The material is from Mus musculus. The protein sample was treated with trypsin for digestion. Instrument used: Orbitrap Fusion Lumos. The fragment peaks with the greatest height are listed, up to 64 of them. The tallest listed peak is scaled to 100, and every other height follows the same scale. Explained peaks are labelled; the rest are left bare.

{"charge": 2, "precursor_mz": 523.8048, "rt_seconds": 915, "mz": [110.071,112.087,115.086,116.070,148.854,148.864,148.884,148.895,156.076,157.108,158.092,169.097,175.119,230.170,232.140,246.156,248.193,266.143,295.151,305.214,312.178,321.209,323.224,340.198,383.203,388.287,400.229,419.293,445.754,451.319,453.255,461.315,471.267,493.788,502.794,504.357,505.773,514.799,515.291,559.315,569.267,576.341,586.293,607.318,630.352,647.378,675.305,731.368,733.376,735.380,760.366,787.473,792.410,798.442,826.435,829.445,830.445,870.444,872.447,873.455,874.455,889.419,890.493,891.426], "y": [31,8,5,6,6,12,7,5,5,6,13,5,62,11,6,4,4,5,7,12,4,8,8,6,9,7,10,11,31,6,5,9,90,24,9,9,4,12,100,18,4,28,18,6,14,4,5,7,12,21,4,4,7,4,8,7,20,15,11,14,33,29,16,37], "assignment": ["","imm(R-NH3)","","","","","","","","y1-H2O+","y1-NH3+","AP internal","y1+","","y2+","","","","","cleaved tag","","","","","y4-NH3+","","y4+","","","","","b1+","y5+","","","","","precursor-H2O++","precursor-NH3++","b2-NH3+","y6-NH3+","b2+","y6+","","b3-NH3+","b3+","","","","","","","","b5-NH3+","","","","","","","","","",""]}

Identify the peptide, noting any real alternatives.
1. (+304.21)-RDAPAGR [0.95]

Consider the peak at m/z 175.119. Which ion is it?
m/z 175.119, ion y1+, the last residue (R), charge 1+.

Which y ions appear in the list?
y1, y2, y4, y5 and y6.

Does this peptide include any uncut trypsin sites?
After R1; 1 in total.

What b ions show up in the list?
b1, b2 and b3.